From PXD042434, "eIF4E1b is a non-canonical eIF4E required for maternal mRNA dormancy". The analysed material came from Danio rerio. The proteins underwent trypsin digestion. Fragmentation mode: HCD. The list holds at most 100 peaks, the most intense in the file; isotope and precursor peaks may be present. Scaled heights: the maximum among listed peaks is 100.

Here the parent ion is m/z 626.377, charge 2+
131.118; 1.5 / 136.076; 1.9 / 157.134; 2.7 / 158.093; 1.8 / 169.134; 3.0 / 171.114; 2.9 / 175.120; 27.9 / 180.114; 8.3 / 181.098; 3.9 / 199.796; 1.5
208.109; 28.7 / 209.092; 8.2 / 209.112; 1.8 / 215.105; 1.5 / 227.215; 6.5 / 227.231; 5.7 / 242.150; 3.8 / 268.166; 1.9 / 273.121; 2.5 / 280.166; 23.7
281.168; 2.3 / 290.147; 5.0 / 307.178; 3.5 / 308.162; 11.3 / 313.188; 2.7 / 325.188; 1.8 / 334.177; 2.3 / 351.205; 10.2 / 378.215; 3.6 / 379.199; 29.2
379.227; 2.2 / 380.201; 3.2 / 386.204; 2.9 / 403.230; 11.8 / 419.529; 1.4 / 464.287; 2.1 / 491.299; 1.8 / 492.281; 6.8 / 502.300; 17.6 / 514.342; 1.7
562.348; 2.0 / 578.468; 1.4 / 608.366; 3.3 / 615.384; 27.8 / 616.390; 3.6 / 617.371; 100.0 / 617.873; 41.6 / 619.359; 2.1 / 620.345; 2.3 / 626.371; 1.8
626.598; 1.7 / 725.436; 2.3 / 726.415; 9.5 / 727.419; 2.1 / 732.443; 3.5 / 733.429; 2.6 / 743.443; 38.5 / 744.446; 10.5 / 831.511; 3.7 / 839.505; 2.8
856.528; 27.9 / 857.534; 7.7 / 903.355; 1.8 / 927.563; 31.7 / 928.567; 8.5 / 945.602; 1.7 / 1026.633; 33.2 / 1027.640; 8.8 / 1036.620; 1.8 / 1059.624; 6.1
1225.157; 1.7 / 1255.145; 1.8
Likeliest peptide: QPVALQLVLDR (prob. 99%)
Modified residues: none; Formula: C56H98N16O16; Share of listed intensity explained: 85%; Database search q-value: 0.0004; Observed mass: 1250.739 Da; Peptide ends: one end was not made by the enzyme
Labelled peaks:
175.120: y1
290.147: y2
403.230: y3
502.300: y4
615.384: y5
743.443: y6
856.528: y7
927.563: y8
464.287: y8²⁺
1026.633: y9
562.348: y10²⁺
325.188: b3
158.093: y1-NH3
273.121: y2-NH3
386.204: y3-NH3
725.436: y6-H2O
726.415: y6-NH3
839.505: y7-NH3
208.109: b2-H2O
209.092: b2-NH3
307.178: b3-H2O
308.162: b3-NH3
378.215: b4-H2O
379.199: b4-NH3
491.299: b5-H2O
492.281: b5-NH3
619.359: b6-H2O
620.345: b6-NH3
732.443: b7-H2O
733.429: b7-NH3
831.511: b8-H2O
1059.624: b10-H2O
617.371: parent-H2O²⁺
171.114: int. VA
242.150: int. LQ
268.166: int. PVA
313.188: int. ALQ
209.112: b2-H2O isotope
380.201: b4-NH3 isotope
616.390: y5 isotope
617.873: parent-H2O²⁺ isotope
727.419: y6-NH3 isotope
744.446: y6 isotope
857.534: y7 isotope
928.567: y8 isotope
1027.640: y9 isotope